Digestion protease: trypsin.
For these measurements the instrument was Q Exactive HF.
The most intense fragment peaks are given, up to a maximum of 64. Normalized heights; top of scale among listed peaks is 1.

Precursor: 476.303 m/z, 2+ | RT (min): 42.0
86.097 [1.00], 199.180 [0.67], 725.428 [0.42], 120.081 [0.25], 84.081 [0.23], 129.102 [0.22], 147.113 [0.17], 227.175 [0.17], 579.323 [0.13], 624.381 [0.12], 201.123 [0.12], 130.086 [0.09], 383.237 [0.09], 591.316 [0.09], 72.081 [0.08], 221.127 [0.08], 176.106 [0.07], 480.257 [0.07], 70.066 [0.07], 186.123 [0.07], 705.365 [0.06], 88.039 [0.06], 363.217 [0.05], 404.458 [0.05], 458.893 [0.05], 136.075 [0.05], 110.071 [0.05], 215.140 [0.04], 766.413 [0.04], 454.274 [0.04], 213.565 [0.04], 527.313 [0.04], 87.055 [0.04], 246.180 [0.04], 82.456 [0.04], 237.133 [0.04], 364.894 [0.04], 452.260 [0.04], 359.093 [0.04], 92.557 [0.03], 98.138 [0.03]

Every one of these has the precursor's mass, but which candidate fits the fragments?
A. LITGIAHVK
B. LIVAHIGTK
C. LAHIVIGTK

It's A: LITGIAHVK. In terms of matched b and y ions, the counts are 8 for A, 4 for B and 1 for C.

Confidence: almost certain, 99%
Assigned peaks: imm V = 72.081, imm K-NH3 = 84.081, imm L/I = 86.097, imm H = 110.071, y1-H2O = 129.102, y1-NH3 = 130.086, y1 = 147.113, a2 = 199.180, internal-IT = 215.140, b2 = 227.175, internal-HV = 237.133, y2 = 246.180, y7²⁺ = 363.217, y3 = 383.237, y4 = 454.274, y6 = 624.381, y7 = 725.428